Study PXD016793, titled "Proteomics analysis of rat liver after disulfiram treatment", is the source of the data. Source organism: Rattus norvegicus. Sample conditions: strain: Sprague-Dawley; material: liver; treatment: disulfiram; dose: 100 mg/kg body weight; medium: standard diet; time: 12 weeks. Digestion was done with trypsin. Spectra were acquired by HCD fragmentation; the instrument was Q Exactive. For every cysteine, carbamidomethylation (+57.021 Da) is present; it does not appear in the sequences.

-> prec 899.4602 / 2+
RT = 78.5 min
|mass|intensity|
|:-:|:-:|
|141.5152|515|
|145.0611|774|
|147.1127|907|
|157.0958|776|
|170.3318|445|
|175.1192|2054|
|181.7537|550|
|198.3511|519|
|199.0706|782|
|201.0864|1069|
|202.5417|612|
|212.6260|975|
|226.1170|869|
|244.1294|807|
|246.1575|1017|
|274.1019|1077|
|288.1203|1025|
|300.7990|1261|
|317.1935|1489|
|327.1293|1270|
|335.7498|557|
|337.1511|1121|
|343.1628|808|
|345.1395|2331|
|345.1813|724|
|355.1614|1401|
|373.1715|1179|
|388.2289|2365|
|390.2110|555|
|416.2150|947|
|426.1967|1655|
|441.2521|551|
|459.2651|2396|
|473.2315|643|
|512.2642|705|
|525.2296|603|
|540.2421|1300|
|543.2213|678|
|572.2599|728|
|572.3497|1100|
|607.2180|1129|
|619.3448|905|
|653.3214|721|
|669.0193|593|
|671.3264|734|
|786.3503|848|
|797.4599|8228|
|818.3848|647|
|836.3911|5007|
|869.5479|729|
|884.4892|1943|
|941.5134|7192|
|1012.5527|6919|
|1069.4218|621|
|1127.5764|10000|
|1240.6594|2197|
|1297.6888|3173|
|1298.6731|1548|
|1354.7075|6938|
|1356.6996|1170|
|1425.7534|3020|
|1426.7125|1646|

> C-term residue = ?
Arginine, i.e. R.

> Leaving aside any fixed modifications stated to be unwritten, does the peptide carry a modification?
No modification to report.

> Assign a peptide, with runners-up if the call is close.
{"VGSEAGGLDAGSPQLAAAAR": 0.99}

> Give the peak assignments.
y(12) (1127.5764), y(8) (797.4599), y(10) (941.5134), y(15) (1354.7075), y(11) (1012.5527), y(14) (1297.6888), y(16) (1425.7534), y(5) (459.2651), y(4) (388.2289), int(GSEA) (345.1395), y(13) (1240.6594), y(1) (175.1192), y(9) (884.4892), b(5)-H2O (426.1967), y(3) (317.1935), b(4)-H2O (355.1614), b(7)-H2O (540.2421), b(4) (373.1715), y(6) (572.3497), int(GSE) (274.1019), int(EA) (201.0864), int(SEA) (288.1203), y(2) (246.1575), b(3)-H2O (226.1170), b(9) (786.3503), int(GGLD) (343.1628), b(3) (244.1294), b(2) (157.0958), int(GS) (145.0611), b(8) (671.3264), b(8)-H2O (653.3214)